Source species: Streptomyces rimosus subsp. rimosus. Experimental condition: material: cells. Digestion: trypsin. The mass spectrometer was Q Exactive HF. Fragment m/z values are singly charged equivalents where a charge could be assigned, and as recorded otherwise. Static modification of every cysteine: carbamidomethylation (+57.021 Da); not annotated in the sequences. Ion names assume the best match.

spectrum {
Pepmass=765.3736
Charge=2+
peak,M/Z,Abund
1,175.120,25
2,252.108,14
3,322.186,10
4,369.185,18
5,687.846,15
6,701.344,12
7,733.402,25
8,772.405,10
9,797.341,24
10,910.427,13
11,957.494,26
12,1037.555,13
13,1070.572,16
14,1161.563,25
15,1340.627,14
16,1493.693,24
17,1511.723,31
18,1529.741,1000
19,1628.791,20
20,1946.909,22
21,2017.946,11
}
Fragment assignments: {"175.12": "y1", "369.19": "b3", "687.85": "y12++", "733.40": "y6", "797.34": "b7", "1161.56": "y10", "1529.74": "parent"}
Call: (+26.02)-EGRPSEDAILTCR
Confidence: 35%
Observed mass: 1528.733 Da